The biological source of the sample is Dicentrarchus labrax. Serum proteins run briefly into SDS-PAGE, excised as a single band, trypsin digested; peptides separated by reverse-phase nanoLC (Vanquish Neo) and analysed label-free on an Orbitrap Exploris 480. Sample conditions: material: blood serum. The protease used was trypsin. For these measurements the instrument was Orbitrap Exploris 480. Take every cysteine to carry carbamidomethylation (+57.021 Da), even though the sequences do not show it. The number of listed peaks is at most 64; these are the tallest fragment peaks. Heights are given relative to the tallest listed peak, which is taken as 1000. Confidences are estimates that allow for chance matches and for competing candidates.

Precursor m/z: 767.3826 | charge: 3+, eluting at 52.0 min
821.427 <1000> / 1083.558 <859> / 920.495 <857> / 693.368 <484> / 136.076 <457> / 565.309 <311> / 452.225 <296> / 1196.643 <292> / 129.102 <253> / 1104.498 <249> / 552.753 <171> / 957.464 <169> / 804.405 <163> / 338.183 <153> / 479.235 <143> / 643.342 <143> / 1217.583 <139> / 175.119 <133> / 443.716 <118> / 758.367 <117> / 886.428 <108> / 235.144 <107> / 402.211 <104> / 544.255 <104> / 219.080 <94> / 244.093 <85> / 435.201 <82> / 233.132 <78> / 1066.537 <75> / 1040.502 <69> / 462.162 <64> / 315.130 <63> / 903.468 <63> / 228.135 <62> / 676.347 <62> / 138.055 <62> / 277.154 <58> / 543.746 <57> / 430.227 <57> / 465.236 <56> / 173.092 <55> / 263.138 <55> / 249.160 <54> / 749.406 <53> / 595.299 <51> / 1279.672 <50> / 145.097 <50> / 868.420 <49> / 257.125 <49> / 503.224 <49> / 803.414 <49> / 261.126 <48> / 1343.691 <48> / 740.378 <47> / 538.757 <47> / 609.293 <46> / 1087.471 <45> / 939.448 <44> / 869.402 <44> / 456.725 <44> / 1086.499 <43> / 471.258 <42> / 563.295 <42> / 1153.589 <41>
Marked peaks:
ion	m/z
imm(Y)	136.076
a2	145.097
b2	173.092
y1	175.119
int. AM[+15.9949]	219.080
int. VQ	228.135
int. M[+15.9949]I-CO	233.132
int. YV-CO	235.144
int. EN	244.093
int. IY-CO	249.160
int. QQ	257.125
int. M[+15.9949]I	261.126
int. YV	263.138
int. IY	277.154
int. DQA	315.130
y2	338.183
b4	430.227
y3-NH3	435.201
b8++	443.716
y3	452.225
int. KENV	471.258
b9++	479.235
b10-H2O++	543.746
b10++	552.753
y4	565.309
b11++	609.293
b6	643.342
y5-NH3	676.347
y5	693.368
b7	758.367
y6	821.427
b15++	868.420
b8-NH3	869.402
b8	886.428
y7-NH3	903.468
y7	920.495
b9-H2O	939.448
b9	957.464
b10-CH4SO	1040.502
y8-NH3	1066.537
y8	1083.558
b10-NH3	1087.471
b10	1104.498
b11-CH4SO	1153.589
y9	1196.643
b11	1217.583
y10-CH4SO	1279.672
Sequence: ATKENVDQAM[+15.9949]IYVQQINYR
Chance of being right: 99%
Modified residues: oxidation on M10 | Formula: C99H158N28O33S | Calculated monoisotopic mass: 2299.1267 Da | Error: -0.3 ppm | Intensity explained: 86% | Backbone bonds with an ion: 15 of 18 | Precursor neutral mass: 2299.126 Da | Residues whose order the peaks leave open: A1-T2, K3-E4, N5-V6